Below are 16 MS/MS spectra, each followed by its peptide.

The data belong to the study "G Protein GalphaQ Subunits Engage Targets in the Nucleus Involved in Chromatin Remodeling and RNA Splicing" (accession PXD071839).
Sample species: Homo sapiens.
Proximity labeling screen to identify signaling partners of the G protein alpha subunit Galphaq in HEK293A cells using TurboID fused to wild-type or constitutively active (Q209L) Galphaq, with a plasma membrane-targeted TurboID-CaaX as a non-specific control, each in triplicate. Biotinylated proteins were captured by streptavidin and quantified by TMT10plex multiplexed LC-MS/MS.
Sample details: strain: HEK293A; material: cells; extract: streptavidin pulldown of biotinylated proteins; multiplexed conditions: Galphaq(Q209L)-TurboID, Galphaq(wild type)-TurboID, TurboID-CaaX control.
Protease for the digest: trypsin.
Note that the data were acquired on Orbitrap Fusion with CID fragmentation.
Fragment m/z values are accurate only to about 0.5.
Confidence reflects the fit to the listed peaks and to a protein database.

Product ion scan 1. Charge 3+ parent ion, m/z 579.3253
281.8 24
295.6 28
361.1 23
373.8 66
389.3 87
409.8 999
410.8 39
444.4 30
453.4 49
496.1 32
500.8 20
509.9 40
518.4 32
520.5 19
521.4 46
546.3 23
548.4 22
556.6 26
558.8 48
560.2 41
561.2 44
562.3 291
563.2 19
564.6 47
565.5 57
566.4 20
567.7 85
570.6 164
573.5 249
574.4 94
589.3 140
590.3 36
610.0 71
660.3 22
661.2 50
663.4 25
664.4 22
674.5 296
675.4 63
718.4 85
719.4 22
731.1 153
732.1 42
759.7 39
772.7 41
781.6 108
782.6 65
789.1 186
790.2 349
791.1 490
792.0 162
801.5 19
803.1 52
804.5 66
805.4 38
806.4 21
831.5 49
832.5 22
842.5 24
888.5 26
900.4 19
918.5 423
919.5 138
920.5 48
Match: [TMTpro]-RELDSIEAELTR (firm)
Ion assignments:
389.3: y3
518.4: y4
589.3: y5
718.4: y6
831.5: y7
918.5: y8
409.8: b4 2+
509.9: b6 2+
610.0: b8 2+
674.5: b9 2+
731.1: b10 2+
781.6: b11 2+
562.3: a2
719.4: y6 13C
832.5: y7 13C
919.5: y8 13C

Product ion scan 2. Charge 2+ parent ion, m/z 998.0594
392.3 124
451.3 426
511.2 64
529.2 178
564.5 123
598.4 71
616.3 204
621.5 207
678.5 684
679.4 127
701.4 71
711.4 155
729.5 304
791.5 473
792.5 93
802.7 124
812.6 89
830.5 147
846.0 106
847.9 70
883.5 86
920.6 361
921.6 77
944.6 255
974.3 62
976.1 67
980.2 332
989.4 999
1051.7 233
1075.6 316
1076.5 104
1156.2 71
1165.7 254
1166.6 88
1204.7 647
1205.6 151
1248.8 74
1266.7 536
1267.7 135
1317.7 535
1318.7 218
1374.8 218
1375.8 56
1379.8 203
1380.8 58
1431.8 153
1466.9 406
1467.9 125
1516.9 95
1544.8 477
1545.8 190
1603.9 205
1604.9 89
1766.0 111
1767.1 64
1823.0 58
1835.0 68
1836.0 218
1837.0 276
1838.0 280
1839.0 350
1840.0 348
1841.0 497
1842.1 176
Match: [TMTpro]-SHSITNMEIGGLK[TMTpro] (firm)
Ion assignments:
451.3: y1
564.5: y2
621.5: y3
678.5: y4
791.5: y5
920.6: y6
1051.7: y7
1165.7: y8
1266.7: y9
1379.8: y10
1466.9: y11
1603.9: y12
802.7: y12 2+
392.3: b1
529.2: b2
616.3: b3
729.5: b4
830.5: b5
944.6: b6
1075.6: b7
1204.7: b8
1317.7: b9
1374.8: b10
1431.8: b11
1544.8: b12
1248.8: y9-H2O
511.2: b2-H2O
598.4: b3-H2O
711.4: b4-H2O
812.6: b5-H2O
701.4: a4
1516.9: a12
989.4: precursor-H2O 2+
679.4: y4 13C
792.5: y5 13C
921.6: y6 13C
1076.5: b7 13C
1166.6: y8 13C
1205.6: b8 13C
1267.7: y9 13C
1318.7: b9 13C
1375.8: b10 13C
1380.8: y10 13C
1467.9: y11 13C
1545.8: b12 13C
1604.9: y12 13C

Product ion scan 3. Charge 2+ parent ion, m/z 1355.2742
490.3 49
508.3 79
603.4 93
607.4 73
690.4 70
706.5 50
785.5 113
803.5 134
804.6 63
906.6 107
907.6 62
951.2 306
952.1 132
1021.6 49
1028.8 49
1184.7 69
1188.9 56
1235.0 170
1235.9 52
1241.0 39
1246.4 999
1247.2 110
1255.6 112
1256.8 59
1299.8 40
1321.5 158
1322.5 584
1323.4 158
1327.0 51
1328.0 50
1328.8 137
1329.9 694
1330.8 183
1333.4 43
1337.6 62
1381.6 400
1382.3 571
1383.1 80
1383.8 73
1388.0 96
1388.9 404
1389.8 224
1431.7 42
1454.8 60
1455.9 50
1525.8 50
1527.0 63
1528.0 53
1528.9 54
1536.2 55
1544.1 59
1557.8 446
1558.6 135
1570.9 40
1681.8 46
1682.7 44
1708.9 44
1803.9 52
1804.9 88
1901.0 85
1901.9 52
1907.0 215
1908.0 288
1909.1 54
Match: [TMTpro]-NAISLPQLNQAAYDSLVVGK[TMTpro] (good)
Ion assignments:
508.3: y2
607.4: y3
706.5: y4
906.6: y6
1021.6: y7
1184.7: y8
1681.8: y13
1907.0: y15
603.4: b3
690.4: b4
803.5: b5
1383.8: b10
1525.8: b12
1803.9: b14
785.5: b5-H2O
1255.6: y9 or b9
804.6: b5 13C
907.6: y6 13C
1682.7: y13 13C
1908.0: y15 13C

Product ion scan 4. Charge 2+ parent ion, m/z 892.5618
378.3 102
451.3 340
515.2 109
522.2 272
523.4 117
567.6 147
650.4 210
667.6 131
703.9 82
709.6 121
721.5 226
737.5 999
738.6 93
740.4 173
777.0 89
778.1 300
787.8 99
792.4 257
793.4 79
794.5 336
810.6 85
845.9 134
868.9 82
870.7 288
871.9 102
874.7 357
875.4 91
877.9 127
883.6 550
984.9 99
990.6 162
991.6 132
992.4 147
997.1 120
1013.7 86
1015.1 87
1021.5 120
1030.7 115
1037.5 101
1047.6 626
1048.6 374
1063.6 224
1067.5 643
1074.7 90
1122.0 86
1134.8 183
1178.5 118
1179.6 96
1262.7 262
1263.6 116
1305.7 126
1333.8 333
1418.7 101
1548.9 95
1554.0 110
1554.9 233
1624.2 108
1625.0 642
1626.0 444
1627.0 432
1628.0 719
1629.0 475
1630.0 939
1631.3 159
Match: [TMTpro]-K[TMTpro]GPTAAQAK[TMTpro] (firm)
Ion assignments:
451.3: y1
522.2: y2
650.4: y3
721.5: y4
792.4: y5
990.6: y7
1047.6: y8
737.5: b1
794.5: b2
1063.6: b5
1134.8: b6
1262.7: b7
1333.8: b8
667.6: b8 2+
709.6: a1
883.6: precursor-H2O 2+
523.4: y2 13C
738.6: b1 13C
793.4: y5 13C
1048.6: y8 13C
1263.6: b7 13C

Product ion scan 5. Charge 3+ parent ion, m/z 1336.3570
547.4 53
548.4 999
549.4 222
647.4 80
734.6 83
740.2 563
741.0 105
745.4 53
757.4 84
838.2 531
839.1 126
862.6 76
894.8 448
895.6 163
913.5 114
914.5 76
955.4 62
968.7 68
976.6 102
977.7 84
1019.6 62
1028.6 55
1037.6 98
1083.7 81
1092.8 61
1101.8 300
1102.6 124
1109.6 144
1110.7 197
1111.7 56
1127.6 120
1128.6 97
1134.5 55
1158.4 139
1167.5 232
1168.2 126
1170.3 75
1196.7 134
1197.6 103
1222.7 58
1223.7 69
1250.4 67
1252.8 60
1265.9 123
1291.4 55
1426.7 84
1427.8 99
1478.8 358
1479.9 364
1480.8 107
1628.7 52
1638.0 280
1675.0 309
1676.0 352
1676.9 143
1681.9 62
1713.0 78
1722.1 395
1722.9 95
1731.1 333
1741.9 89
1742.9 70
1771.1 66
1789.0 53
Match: [TMTpro]-YSSDPTGALTEDSIDDTFLPVPEYINQSVPK[TMTpro] (firm)
Ion assignments:
548.4: y2
647.4: y3
734.6: y4
862.6: y5
976.6: y6
1252.8: y8
1478.8: y10
740.2: y10 2+
1675.0: y12
838.2: y12 2+
894.8: y13 2+
1291.4: y20 2+
757.4: b4
955.4: b6
1083.7: b8
1196.7: b9
1426.7: b11
1741.9: b14
1110.7: b18 2+
1167.5: b19 2+
1101.8: b18-H2O 2+
1158.4: b19-H2O 2+
549.4: y2 13C
1197.6: b9 13C
1479.9: y10 13C
1676.0: y12 13C
1742.9: b14 13C

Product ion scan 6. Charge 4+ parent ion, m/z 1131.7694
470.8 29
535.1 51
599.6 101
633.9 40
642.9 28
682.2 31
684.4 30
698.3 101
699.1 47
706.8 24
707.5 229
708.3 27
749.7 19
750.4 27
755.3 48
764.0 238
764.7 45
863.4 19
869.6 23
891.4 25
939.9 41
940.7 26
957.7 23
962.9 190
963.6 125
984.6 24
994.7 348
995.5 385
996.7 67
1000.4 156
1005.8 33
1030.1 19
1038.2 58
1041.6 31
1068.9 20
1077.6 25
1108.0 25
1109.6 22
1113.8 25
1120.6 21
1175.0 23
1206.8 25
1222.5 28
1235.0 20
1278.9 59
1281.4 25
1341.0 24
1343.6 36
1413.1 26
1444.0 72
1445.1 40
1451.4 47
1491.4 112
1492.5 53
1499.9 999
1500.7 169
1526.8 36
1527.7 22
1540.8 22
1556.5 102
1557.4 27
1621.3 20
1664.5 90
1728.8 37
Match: [TMTpro]-LHEANAQESEIPSEEGYC[Carbamidomethyl]DFNSRPNENSYC[Carbamidomethyl]YQLLR (good)
Ion assignments:
957.7: y15 2+
1499.9: y24 2+
1000.4: y24 3+
1664.5: y27 2+
1728.8: y28 2+
684.4: b3
869.6: b5
470.8: b6 2+
599.6: b8 2+
642.9: b9 2+
707.5: b10 2+
1526.8: b11
764.0: b11 2+
1175.0: b18 2+
1491.4: y24-NH3 2+
698.3: b10-H2O 2+
1556.5: y12 or y25 2+
1527.7: b11 13C

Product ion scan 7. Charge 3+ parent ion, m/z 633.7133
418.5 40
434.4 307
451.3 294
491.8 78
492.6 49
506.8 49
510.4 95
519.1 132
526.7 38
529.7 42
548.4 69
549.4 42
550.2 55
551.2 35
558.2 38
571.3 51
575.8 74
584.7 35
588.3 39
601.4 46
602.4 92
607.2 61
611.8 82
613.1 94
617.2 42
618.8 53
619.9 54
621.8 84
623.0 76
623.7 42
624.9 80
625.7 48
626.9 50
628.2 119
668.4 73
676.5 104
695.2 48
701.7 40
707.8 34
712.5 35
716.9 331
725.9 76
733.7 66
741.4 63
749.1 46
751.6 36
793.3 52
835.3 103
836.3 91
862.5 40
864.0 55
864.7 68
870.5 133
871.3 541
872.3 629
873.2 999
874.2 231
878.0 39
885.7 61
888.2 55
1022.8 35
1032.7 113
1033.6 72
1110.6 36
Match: [TMTpro]-IVAISEDYPRK[TMTpro] (good)
Ion assignments:
451.3: y1
434.4: y4 2+
491.8: y5 2+
741.4: y10 2+
588.3: b3
1032.7: b7
1033.6: b7 13C

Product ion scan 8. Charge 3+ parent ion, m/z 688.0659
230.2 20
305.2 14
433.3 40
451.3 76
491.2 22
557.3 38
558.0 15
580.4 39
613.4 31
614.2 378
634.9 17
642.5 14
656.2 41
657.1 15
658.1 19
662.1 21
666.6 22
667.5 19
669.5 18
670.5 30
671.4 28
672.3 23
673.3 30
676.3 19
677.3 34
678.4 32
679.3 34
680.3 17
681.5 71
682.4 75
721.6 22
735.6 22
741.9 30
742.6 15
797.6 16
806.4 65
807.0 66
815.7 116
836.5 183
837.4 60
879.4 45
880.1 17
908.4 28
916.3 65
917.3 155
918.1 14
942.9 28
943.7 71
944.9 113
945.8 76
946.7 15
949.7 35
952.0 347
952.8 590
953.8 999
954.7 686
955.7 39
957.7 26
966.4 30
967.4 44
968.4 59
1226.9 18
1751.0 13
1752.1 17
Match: [TMTpro]-QC[Carbamidomethyl]QDLK[TMTpro]TEK[TMTpro] (firm)
Ion assignments:
451.3: y1
580.4: y2
681.5: y3
557.3: y4 2+
1226.9: y5
614.2: y5 2+
735.6: y7 2+
815.7: y8 2+
433.3: b1
721.6: b3
836.5: b4
949.7: b5
741.9: b7 2+
837.4: b4 13C

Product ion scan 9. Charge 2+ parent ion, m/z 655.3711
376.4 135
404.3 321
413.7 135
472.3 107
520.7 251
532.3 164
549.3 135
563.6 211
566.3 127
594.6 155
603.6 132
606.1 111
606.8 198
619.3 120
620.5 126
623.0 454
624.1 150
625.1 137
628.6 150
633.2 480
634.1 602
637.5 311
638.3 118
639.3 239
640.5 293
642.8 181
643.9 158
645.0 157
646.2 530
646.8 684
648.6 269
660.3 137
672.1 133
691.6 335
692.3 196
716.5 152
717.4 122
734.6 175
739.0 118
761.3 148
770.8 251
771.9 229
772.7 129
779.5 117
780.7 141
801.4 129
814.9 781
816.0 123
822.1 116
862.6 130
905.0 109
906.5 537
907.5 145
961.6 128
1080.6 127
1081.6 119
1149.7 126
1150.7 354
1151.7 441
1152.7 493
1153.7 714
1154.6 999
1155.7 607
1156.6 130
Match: [TMTpro]-VQQTTVSSR (good)
Ion assignments:
549.3: y5
906.5: y8
404.3: b1
532.3: b2
660.3: b3
862.6: b5
961.6: b6
376.4: a1
761.3: b4 or y7-NH3
646.2: precursor-H2O 2+
907.5: y8 13C

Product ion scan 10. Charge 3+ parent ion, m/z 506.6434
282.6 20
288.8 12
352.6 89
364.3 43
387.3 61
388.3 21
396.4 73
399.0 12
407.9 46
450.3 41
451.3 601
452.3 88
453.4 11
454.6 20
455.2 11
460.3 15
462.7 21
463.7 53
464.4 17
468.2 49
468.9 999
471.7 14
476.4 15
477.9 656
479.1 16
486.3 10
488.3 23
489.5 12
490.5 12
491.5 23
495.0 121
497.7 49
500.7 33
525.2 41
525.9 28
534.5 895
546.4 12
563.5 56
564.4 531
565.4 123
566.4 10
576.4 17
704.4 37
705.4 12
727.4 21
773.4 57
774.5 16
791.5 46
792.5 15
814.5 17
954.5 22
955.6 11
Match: [TMTpro]-SALQSYLK[TMTpro] (firm)
Ion assignments:
451.3: y1
564.4: y2
727.4: y3
814.5: y4
407.9: y4 2+
704.4: b4
352.6: b4 2+
791.5: b5
396.4: b5 2+
954.5: b6
477.9: b6 2+
534.5: b7 2+
773.4: b5-H2O
387.3: b5-H2O 2+
468.9: b6-H2O 2+
500.7: precursor-H2O 3+
452.3: y1 13C
565.4: y2 13C
705.4: b4 13C
792.5: b5 13C
955.6: b6 13C

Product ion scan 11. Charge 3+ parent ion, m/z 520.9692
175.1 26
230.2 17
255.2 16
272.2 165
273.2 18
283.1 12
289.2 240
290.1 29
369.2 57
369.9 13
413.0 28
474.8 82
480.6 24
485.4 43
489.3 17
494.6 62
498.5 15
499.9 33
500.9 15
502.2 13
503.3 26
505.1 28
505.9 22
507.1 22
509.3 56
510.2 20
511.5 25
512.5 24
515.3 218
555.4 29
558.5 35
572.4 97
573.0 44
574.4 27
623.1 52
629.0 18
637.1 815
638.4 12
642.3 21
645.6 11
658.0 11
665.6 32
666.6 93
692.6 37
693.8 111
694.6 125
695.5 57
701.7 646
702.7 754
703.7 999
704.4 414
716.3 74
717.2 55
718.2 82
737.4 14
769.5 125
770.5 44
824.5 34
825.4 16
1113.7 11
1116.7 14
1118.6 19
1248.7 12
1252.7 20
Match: [TMTpro]-K[TMTpro]SYGVENR (firm)
Ion assignments:
175.1: y1
289.2: y2
574.4: y5
494.6: b3 2+
572.4: b5 2+
637.1: b6 2+
693.8: b7 2+
272.2: y2-NH3
515.3: precursor-H2O 3+

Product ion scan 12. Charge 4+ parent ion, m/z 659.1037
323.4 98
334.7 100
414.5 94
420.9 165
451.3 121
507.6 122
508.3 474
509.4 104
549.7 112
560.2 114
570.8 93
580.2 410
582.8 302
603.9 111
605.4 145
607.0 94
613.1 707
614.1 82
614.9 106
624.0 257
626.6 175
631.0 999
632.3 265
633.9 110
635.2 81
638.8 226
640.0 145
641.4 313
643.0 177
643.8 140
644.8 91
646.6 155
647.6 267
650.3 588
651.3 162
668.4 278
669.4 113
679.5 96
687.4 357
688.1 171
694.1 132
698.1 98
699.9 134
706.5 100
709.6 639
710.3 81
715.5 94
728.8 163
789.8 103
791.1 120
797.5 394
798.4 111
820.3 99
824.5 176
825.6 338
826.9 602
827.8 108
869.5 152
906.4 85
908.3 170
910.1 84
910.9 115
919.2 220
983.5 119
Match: [TMTpro]-IHSGEK[TMTpro]PYGC[Carbamidomethyl]VEC[Carbamidomethyl]GK[TMTpro] (firm)
Ion assignments:
451.3: y1
508.3: y2
668.4: y3
797.5: y4
638.8: y8 2+
687.4: y9 2+
631.0: b6 2+
679.5: b7 2+
789.8: b9 2+
869.5: b10 2+
580.2: b10 3+
919.2: b11 2+
613.1: b11 3+
983.5: b12 2+
709.6: b13 3+
650.3: y3-H2O
509.4: y2 13C
651.3: y3-H2O 13C
669.4: y3 13C
798.4: y4 13C

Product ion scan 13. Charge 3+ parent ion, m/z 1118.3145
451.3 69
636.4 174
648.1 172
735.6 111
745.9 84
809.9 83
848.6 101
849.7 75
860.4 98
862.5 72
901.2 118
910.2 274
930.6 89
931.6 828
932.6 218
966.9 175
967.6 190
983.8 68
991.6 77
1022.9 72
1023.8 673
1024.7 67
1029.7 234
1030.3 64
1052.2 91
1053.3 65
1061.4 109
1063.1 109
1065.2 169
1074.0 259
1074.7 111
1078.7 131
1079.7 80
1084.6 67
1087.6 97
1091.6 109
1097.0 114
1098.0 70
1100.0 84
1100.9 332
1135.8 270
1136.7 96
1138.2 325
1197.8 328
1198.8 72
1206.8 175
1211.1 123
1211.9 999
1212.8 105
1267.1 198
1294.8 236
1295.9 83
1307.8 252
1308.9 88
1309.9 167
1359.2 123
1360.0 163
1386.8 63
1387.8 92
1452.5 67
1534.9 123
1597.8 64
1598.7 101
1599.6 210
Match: [TMTpro]-NESNIK[TMTpro]PVQTVNITAGFPVVGQK[TMTpro] (firm)
Ion assignments:
451.3: y1
636.4: y3
735.6: y4
931.6: y6
1078.7: y7
1135.8: y8
1206.8: y9
1307.8: y10
1534.9: y12
1030.3: y17 2+
1360.0: y20 2+
862.5: b5
1294.8: b6
648.1: b6 2+
745.9: b8 2+
910.2: b11 2+
1023.8: b13 2+
1074.0: b14 2+
1138.2: b16 2+
1211.9: b17 2+
1309.9: b19 2+
1359.2: b20 2+
1387.8: b21 2+
1065.2: b14-H2O 2+
1100.9: b15-H2O 2+
901.2: b11-H2O 2+ or y20-H2O 3+
932.6: y6 13C
1079.7: y7 13C
1136.7: y8 13C
1295.9: b6 13C
1308.9: y10 13C

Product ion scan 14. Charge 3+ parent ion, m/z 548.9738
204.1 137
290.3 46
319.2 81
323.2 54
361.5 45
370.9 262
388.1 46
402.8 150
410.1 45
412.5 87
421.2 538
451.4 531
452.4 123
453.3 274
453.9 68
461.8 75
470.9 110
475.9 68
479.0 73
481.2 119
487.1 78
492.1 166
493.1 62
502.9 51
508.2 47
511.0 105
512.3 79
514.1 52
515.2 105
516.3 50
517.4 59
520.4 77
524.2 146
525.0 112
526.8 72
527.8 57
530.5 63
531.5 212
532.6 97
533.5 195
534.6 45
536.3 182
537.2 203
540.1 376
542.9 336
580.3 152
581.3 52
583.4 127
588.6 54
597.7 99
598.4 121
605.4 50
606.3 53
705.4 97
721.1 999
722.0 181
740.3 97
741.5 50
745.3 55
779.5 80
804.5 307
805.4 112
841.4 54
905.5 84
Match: [TMTpro]-TEGLVTC[Carbamidomethyl]EK[TMTpro] (firm)
Ion assignments:
451.4: y1
580.3: y2
740.3: y3
370.9: y3 2+
841.4: y4
421.2: y4 2+
470.9: y5 2+
705.4: b4
804.5: b5
402.8: b5 2+
905.5: b6
453.3: b6 2+
533.5: b7 2+
517.4: b2-H2O
542.9: precursor-H2O 3+
452.4: y1 13C
581.3: y2 13C
805.4: b5 13C

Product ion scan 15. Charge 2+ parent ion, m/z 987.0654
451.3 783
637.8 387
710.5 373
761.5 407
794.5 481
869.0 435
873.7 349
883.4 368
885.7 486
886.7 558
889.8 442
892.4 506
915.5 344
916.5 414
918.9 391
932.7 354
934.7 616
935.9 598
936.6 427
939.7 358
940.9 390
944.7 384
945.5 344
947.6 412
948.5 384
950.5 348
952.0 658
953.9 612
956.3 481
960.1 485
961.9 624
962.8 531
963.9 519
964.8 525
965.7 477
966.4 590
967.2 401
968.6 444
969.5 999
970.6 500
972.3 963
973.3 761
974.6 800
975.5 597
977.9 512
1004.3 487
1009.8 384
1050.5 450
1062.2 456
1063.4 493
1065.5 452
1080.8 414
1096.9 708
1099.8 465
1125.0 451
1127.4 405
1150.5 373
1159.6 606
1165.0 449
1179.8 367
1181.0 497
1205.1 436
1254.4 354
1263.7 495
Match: [TMTpro]-NEFVGLWLGMAK[TMTpro] (good)
Ion assignments:
451.3: y1
710.5: y4
1009.8: y6
1179.8: y8
794.5: b4
1263.7: b8
977.9: precursor-H2O 2+

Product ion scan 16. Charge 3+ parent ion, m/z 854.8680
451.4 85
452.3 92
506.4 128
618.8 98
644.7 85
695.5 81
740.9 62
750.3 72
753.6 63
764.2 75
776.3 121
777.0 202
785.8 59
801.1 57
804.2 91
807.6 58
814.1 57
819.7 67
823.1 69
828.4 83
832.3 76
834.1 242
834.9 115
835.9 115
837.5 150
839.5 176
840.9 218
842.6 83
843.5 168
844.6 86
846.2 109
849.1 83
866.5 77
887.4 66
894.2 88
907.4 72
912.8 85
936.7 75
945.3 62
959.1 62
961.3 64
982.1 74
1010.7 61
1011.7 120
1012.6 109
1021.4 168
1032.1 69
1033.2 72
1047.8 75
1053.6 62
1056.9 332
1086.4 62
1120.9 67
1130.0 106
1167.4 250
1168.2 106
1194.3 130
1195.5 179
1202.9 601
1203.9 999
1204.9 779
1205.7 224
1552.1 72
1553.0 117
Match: [TMTpro]-SSLLEK[TMTpro]GLDGAK[TMTpro]K[TMTpro] (good)
Ion assignments:
451.4: y1
1011.7: y4
506.4: y4 2+
695.5: y11 3+
1086.4: y12 2+
1552.1: b9
776.3: b9 2+
840.9: b11 2+
1056.9: b12 2+
936.7: y3-H2O
1047.8: b12-H2O 2+
849.1: precursor-H2O 3+